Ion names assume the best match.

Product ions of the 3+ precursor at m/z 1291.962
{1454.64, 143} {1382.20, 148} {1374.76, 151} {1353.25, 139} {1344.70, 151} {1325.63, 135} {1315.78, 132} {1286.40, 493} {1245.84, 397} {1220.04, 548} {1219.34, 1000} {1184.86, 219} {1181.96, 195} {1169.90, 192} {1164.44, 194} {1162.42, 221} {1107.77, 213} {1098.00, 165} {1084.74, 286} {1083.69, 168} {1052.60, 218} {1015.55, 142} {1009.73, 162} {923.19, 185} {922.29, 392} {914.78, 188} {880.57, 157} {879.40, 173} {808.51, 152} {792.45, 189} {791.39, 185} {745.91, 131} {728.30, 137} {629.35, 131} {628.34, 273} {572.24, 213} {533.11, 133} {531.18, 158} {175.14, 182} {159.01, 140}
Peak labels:
175.14	y1
572.24	y4
791.39	y20^3
1219.34	y32^3
879.40	b17^2
1164.44	b22^2
1098.00	y18-H2O^2
792.45	a8
159.01	imm. W
Putative peptide: AFPYGNVAFPHLTSSAPSWPSLVDTTKQWDYYAR as its M+1 isotope
Posterior probability: 0.15
Not ruled out: AFPYGNVAFPHLTSSAPSWPSLVDTTKQ(+0.98)WDYYAR (0.10); another sequence or form (0.75)

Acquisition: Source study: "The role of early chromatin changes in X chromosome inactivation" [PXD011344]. Sample origin: Mus musculus. Conditions of this sample: strain: TX1072 female embryonic stem cell line or derived clone; material: embryonic stem cell nuclear extract; extract: anti-FLAG immunoprecipitation, on-bead digest. Protein cleavage by trypsin. Tandem mass spectra were obtained on Orbitrap Fusion by means of HCD fragmentation. The fragment scans are low resolution (about ±0.5 m/z).